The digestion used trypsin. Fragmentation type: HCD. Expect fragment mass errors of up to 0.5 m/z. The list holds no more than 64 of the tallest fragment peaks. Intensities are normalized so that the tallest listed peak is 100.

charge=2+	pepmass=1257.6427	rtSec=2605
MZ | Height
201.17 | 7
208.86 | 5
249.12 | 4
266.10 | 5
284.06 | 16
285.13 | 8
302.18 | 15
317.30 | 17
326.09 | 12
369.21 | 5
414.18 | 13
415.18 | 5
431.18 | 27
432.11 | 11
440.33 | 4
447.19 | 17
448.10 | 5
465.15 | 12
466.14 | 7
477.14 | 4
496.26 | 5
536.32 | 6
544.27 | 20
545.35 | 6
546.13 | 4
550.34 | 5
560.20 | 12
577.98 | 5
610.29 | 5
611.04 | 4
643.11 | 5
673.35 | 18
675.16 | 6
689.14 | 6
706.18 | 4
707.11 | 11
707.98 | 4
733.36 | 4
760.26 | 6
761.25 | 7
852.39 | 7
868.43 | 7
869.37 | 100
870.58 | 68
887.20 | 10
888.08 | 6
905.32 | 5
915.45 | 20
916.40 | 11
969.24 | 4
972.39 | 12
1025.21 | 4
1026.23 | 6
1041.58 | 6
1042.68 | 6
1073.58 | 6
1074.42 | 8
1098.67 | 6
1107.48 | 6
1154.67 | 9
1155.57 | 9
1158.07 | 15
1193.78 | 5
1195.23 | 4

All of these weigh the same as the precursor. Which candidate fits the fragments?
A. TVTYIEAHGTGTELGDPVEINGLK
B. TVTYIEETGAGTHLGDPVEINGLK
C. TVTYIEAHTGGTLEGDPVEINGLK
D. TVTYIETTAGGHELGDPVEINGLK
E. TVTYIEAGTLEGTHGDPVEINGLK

TVTYIEAHGTGTELGDPVEINGLK, labeled A. A count of matched b and y ions gives 20 for A, 18 for B, 18 for C, 17 for D and 17 for E.

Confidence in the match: 99%
Interpreted peaks: b2 (201.17) | b3-H2O (284.06) | b3 (302.18) | y3 (317.30) | y4-NH3 (414.18) | y4 (431.18) | y4 iso1 (432.11) | b4-H2O (447.19) | b4-H2O iso1 (448.10) | b4 (465.15) | y5 (544.27) | y5 iso1 (545.35) | a5 (550.34) | b5-H2O (560.20) | y6 (673.35) | b6-H2O (689.14) | b6 (707.11) | b6 iso1 (707.98) | b7-H2O (760.26) | y8-NH3 (852.39) | y8 (869.37) | a8 (887.20) | b8 (915.45) | b8 iso1 (916.40) | b9 (972.39) | y10 (1041.58) | b10 (1073.58) | y11 (1154.67) | y22²⁺ (1158.07)